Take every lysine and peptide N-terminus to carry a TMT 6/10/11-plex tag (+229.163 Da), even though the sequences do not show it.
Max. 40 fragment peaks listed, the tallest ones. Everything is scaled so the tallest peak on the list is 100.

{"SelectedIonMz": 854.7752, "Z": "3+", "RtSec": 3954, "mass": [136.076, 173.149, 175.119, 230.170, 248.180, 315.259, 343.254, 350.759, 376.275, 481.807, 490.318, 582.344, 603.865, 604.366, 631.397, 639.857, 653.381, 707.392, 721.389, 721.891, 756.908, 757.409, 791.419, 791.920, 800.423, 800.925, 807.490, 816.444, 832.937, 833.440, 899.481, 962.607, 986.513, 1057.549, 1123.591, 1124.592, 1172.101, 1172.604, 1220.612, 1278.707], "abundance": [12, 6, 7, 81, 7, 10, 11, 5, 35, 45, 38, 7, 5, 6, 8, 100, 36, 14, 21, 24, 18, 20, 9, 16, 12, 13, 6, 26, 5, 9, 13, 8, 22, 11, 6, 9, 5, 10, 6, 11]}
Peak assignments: 376.28 (y1 +K), 490.32 (y2 +N), 653.38 (y3 +Y), 816.44 (y4 +Y), 343.25 (b1 +I), 350.76 (b2++ +K), 962.61 (b4 +FD), 481.81 (b4++), 582.34 (b6++ +SN), 1278.71 (b7 +D), 639.86 (b7++), 721.39 (b8++ +Y), 756.91 (b9++ +A), 800.42 (b10++ +S), 899.48 (y5-CH4SO), 986.51 (y6-CH4SO), 1057.55 (y7-CH4SO), 1220.61 (y8-CH4SO), 791.42 (b10-H2O++), 315.26 (a1), 833.44 (parent-CH4SO+++), 707.39 (internal-KFDS), 136.08 (Y immonium), 230.17 (intact tag), 721.89 (b8++ M+1), 757.41 (b9++ M+1), 791.92 (b10-H2O++ M+1), 800.93 (b10++ M+1)
Potential peptides:
- IKFDSNDYASM[+15.9949]YYNK (prob. 0.99)
Modified residues: oxidation on M11
Formula: C108[13C]12H179N22[15N]3O34S
Monoisotopic mass: 2561.3081 Da
Precursor mass error: -1.7 ppm
Bond coverage: 12 of 14
Protein's organism: Drosophila melanogaster

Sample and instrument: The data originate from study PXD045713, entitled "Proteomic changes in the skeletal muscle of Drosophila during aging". Sample organism: Drosophila melanogaster. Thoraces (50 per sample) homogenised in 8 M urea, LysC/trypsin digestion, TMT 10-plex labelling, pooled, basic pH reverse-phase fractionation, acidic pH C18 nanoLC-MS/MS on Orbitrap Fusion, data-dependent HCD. Recorded for this sample: run type: fraction series; strain: w1118; material: thorax (skeletal muscle), male; mixed conditions: age 1 week and 8 weeks; fraction: 6. The protease used was trypsin. Spectra were recorded on Orbitrap Fusion using HCD fragmentation.